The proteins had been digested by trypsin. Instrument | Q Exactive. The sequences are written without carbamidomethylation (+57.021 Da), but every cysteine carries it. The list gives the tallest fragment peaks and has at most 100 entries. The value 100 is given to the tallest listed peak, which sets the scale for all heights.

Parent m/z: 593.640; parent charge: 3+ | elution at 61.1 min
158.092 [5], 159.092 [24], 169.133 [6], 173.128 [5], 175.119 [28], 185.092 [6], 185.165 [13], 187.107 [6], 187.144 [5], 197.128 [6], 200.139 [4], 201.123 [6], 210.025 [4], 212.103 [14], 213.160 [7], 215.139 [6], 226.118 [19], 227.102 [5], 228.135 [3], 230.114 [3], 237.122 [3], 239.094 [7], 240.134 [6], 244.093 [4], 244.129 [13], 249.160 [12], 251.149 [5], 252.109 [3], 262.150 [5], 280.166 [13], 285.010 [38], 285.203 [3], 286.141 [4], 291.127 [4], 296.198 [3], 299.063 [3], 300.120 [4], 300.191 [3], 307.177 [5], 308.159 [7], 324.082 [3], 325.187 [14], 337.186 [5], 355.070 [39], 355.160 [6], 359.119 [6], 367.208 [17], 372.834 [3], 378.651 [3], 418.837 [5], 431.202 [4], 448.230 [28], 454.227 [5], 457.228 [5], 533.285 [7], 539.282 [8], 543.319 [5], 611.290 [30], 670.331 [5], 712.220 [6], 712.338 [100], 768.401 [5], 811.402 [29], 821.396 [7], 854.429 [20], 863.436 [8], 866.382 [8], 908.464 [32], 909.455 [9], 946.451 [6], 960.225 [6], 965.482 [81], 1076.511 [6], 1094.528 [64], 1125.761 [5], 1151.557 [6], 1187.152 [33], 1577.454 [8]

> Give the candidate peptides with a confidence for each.
QTLVDKEGPVTYWSR [almost certain, 99%]

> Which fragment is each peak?
y5 = 712.338, y8 = 965.482, y9 = 1094.528, y7 = 908.464, y4 = 611.290, y6 = 811.402, y1 = 175.119, y3 = 448.230, imm W = 159.092, b8-NH3 = 854.429, b3-H2O = 325.187, b2-H2O = 212.103, int. LV-CO = 185.165, int. DK = 244.129, b5-H2O = 539.282, int. LV = 213.160, int. PV-CO = 169.133, int. TL = 215.139, y9-H2O = 1076.511, int. PV = 197.128, int. VT = 201.123, int. TL-CO = 187.144, y2 = 262.150, y1-NH3 = 158.092, int. VT-CO = 173.128, y3-NH3 = 431.202, b2 = 230.114

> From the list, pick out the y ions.
y1, y2, y3, y4, y5, y6, y7, y8 and y9.

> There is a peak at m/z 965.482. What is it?
m/z 965.482 represents y8, namely the last 8 residues (GPVTYWSR), charge 1+.